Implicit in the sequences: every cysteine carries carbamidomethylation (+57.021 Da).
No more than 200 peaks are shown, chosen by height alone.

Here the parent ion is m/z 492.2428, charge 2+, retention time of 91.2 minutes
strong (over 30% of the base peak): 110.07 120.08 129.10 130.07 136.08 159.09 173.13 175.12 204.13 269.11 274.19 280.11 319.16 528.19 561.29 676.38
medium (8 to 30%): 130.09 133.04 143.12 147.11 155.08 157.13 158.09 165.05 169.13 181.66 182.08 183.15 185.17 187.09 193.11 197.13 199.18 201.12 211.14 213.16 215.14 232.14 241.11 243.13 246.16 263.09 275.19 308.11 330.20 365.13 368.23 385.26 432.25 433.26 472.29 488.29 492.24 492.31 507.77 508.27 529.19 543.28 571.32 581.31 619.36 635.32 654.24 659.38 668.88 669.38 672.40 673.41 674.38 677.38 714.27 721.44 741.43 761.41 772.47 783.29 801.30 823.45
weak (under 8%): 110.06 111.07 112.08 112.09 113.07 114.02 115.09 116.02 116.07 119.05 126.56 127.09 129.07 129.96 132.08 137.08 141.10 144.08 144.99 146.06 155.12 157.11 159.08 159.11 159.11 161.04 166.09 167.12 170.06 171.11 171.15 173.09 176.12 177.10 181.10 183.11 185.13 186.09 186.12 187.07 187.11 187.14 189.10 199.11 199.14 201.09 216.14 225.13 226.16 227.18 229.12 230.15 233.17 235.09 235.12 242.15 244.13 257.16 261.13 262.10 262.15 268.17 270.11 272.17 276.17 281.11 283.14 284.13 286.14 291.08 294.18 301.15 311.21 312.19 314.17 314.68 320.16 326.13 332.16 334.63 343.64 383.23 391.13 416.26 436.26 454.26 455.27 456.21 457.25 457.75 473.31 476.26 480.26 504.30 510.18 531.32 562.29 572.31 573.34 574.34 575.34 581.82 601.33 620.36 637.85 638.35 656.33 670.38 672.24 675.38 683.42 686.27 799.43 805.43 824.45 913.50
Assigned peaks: 112.09 -> immonium R-NH3, 120.08 -> immonium F, 133.04 -> a1, 157.11 -> y1-H2O, 158.09 -> y1-NH3, 175.12 -> y1, 176.12 -> y1 isotope, 280.11 -> a2, 281.11 -> a2 isotope, 332.16 -> int. FSP, 365.13 -> b3, 368.23 -> y3-NH3, 385.26 -> y3, 472.29 -> y4, 619.36 -> y5, 620.36 -> y5 isotope, 676.38 -> y6, 677.38 -> y6 isotope, 805.43 -> y7-H2O, 823.45 -> y7
Peptide candidates: {"CFGFSPLR": 0.99}
Modifications: only the fixed ones
Theoretical neutral mass: 982.4695 Da
Precursor mass error: +1.6 ppm
Matched intensity: 20%
Bond coverage: 6 of 7
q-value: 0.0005
Protein match: Conserved protein (dapE2, L7N684)
Precursor neutral mass: 982.471 Da
Likely co-fragmented peptide: HMGSDWSIEIDGK, charge 3, m/z 492.23; its peaks: 147.11 -> y1, 204.13 -> y2, 269.11 -> b2, 319.16 -> y3, 432.25 -> y4, 528.19 -> b5, 561.29 -> y5, 714.27 -> b6, 761.41 -> y7, 801.30 -> b7

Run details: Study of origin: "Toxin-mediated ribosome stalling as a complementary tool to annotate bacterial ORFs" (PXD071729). organism=Mycobacterium tuberculosis H37Rv. The enzyme used for digestion was trypsin. The measurements were made on Orbitrap Eclipse.